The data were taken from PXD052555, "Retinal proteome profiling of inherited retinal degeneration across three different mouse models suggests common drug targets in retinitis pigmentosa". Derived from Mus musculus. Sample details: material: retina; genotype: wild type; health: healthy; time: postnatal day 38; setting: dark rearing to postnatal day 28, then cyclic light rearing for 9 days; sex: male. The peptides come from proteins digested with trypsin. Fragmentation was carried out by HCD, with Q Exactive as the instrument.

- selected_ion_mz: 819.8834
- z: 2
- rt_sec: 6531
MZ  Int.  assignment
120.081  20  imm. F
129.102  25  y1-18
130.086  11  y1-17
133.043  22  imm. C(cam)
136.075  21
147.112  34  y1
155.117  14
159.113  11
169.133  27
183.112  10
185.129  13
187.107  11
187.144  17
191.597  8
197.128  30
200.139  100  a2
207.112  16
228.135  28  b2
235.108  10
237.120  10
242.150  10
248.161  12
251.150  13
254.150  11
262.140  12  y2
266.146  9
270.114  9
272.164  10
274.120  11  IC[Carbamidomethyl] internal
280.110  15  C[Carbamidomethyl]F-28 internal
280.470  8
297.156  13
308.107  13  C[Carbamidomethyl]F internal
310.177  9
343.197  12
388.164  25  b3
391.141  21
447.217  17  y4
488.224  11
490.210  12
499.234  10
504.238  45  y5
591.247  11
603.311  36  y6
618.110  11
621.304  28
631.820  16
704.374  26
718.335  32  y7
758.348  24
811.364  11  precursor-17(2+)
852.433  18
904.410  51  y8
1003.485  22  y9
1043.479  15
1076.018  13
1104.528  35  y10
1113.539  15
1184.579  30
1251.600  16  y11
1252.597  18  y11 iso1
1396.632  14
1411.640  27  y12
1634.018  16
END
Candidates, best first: {"NIC[Carbamidomethyl]FTVWDVGGQDK": 0.99}
Mods: carbamidomethylation on C3; Elemental formula: C72H107N19O23S; Calculated mass: 1637.7508 Da; Share of listed intensity explained: 51%; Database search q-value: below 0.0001; Measured neutral mass: 1637.752 Da